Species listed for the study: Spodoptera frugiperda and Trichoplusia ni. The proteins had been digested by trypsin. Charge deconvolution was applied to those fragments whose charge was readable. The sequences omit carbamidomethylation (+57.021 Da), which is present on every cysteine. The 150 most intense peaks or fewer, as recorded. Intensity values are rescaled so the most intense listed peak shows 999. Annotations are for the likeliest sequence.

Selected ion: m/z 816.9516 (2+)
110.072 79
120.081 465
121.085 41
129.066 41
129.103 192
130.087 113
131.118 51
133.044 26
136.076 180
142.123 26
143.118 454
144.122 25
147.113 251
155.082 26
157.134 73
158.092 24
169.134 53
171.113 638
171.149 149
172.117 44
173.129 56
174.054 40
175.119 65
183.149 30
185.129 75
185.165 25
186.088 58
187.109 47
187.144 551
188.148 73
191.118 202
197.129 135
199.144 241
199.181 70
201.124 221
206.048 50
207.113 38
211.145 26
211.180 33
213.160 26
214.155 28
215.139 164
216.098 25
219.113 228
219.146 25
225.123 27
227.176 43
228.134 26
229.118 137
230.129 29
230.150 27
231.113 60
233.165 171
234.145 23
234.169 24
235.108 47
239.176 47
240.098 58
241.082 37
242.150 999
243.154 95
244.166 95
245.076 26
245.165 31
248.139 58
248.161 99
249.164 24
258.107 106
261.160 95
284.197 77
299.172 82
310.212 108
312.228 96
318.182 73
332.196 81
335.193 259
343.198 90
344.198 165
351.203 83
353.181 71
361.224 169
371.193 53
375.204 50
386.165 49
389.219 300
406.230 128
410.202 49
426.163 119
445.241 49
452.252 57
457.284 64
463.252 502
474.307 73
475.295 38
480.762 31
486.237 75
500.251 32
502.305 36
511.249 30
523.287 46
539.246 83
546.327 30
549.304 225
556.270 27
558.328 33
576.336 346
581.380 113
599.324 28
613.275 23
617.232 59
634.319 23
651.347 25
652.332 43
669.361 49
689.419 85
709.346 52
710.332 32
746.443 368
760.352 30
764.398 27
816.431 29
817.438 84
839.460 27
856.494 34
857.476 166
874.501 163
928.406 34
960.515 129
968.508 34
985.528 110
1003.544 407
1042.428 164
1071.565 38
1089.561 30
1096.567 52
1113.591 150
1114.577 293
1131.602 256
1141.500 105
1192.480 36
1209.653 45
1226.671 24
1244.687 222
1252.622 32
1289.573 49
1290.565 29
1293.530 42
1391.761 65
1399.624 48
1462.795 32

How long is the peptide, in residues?
A total of 16 residues.

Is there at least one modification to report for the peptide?
Nope.

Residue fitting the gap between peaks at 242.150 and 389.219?
The spacing of 147.069 matches phenylalanine (F), whose residue mass is 147.068.

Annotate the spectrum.
147.113 = y1 +K | 248.161 = y2 +T | 335.193 = y3 +S | 406.230 = y4 +A | 463.252 = y5 +G | 576.336 = y6 +L | 689.419 = y7 +L | 746.443 = y8 +G | 874.501 = y9 +Q | 1003.544 = y10 +E | 1131.602 = y11 +Q | 1244.687 = y12 +L | 1391.761 = y13 +F | 1462.795 = y14 +A | 171.113 = b2 +GI | 242.150 = b3 +A | 389.219 = b4 +F | 502.305 = b5 +L | 129.103 = y1-18 | 130.087 = y1-17 | 230.150 = y2-18 | 445.241 = y5-18 | 558.328 = y6-18 | 856.494 = y9-18 | 857.476 = y9-17 | 985.528 = y10-18 | 1113.591 = y11-18 | 1114.577 = y11-17 | 1226.671 = y12-18 | 143.118 = a2 | 214.155 = a3 | 361.224 = a4 | 474.307 = a5 | 129.066 = int GA | 157.134 = int IA-28 | 158.092 = int QG-28 | 185.129 = int IA | 186.088 = int QG | 191.118 = int AF-28 | 199.181 = int LL-28 | 216.098 = int GAS | 219.113 = int AF | 227.176 = int LL | 233.165 = int FL-28 | 240.098 = int QE-18 | 258.107 = int QE | 261.160 = int FL | 284.197 = int GLL | 299.172 = int QGL | 332.196 = int IAF | 353.181 = int LQE-18 | 371.193 = int LQE | 386.165 = int QEQ | 120.081 = imm F | 121.085 = imm F iso1 | 144.122 = a2 iso1 | 172.117 = b2 iso1 | 234.169 = int FL-28 iso1 | 243.154 = b3 iso1 | 249.164 = y2 iso1

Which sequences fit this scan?
GIAFLQEQGLLGASTK
Confidence in the match: very strong